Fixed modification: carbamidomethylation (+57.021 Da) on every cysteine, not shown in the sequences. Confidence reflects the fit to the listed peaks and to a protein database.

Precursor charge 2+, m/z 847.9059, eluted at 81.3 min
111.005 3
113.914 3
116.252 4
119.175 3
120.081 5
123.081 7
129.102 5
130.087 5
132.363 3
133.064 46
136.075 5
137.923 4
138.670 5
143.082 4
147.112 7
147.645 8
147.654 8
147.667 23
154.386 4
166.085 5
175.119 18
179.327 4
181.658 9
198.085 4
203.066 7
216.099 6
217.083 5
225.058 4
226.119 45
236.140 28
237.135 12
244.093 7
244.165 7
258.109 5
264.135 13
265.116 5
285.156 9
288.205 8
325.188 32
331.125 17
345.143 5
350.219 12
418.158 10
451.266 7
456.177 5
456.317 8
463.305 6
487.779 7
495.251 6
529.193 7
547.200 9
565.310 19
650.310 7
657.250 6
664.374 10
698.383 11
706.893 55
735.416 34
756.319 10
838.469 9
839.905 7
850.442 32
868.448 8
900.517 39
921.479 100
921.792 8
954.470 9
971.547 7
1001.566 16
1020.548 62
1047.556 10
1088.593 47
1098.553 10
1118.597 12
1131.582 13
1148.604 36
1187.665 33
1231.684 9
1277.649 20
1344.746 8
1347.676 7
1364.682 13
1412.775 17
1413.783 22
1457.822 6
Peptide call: SDQSEQVADAVNYLR [0.99]
Mods: none; Precursor mass error: +3.8 ppm; Explained intensity: 39%; Bonds covered: 13 of 14; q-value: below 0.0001; Source protein: Uncharacterized protein Rv2082 (Rv2082, Q10690); Species: Mycobacterium tuberculosis; Neutral mass: 1693.797 Da; Residues whose order the peaks leave open: S1-D2
Ions assigned: 175.12 y1; 288.21 y2; 451.27 y3; 565.31 y4; 664.37 y5; 735.42 y6; 850.44 y7; 921.48 y8; 1020.55 y9; 1148.60 y10; 1277.65 y11; 1364.68 y12; 203.07 b2; 331.13 b3; 418.16 b4; 547.20 b5; 1131.58 y10-NH3; 529.19 b5-H2O; 657.25 b6-H2O; 756.32 b7-H2O; 258.11 int ADA; 285.16 int AVN; 345.14 int QSE; 136.08 imm. Y

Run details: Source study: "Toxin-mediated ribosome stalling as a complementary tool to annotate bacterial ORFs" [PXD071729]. Material from Mycobacterium tuberculosis H37Rv was analysed. Proteolysis: trypsin. Data were collected on Orbitrap Eclipse.